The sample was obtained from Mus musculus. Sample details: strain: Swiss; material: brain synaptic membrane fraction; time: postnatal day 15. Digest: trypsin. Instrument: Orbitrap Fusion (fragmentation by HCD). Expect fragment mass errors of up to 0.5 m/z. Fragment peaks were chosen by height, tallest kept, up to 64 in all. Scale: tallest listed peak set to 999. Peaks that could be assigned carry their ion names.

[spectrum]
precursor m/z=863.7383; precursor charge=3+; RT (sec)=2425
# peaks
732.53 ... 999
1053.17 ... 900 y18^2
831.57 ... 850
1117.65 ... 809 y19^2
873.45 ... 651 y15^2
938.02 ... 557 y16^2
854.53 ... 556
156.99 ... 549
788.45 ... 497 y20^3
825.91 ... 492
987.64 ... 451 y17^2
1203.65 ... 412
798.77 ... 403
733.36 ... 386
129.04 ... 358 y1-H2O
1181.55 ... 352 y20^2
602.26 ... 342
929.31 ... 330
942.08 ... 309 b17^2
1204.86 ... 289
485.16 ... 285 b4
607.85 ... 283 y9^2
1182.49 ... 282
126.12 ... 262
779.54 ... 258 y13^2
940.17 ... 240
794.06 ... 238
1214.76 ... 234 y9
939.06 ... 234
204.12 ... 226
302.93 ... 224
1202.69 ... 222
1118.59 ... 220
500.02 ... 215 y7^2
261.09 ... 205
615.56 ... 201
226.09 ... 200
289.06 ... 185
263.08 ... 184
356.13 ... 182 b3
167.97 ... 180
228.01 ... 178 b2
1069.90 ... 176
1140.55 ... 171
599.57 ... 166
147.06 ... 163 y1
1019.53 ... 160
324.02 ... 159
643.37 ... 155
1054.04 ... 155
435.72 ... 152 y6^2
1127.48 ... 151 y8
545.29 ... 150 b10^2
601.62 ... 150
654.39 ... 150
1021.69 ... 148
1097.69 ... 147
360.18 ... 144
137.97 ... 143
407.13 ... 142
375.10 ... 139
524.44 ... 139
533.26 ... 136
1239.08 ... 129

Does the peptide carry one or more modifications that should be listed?
Negative.

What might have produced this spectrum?
LNKEMVEGMGGTQSEQYQEFRK
Certainty: high, 99%

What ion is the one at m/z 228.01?
m/z 228.01 corresponds to b2, i.e. the first 2 residues (LN), charge 1+.

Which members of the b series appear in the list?
b2, b3, b4, b10 and b17.